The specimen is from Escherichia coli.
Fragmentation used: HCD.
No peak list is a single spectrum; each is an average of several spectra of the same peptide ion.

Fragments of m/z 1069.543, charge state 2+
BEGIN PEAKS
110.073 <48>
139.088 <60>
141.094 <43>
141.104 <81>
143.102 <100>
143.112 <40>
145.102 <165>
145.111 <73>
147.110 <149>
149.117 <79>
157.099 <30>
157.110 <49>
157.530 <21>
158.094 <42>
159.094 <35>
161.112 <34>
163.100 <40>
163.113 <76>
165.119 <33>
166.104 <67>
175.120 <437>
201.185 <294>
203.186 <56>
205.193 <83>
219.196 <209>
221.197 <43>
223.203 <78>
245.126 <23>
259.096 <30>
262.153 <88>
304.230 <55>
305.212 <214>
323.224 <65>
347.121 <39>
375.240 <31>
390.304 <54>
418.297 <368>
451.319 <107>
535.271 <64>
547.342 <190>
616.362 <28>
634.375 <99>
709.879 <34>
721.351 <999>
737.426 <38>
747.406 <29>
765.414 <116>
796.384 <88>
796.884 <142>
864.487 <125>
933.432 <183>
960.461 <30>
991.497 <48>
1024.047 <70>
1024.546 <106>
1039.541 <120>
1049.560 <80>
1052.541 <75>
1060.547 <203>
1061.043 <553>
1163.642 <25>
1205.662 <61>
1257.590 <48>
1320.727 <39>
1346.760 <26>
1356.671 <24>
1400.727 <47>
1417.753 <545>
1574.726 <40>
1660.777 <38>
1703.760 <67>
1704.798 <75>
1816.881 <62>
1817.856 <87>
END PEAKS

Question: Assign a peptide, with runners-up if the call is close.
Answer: [iTRAQ8plex]-IESMVANRPDWC[Carbamidomethyl]ISR
Match confidence: very strong

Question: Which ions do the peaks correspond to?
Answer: 175.120 y1; 262.153 y2; 375.240 y3; 535.271 y4; 721.351 y5; 933.432 y7; 796.384 y13^2; 418.297 b1; 547.342 b2; 634.375 b3; 765.414 b4; 864.487 b5; 1049.560 b7; 1205.662 b8; 1417.753 b10; 157.110 y1-H2O; 158.094 y1-NH3; 245.126 y2-NH3; 1257.590 y10-NH3; 1356.671 y11-NH3; 1574.726 y13-NH3; 616.362 b3-H2O; 747.406 b4-H2O; 1400.727 b10-NH3; 390.304 a1; 737.426 a4; 1060.547 precursor-H2O^2; 1061.043 precursor-NH3^2; 347.121 internal WC[Carbamidomethyl]; 159.094 imm W; 305.212 intact tag; 796.884 y13^2+i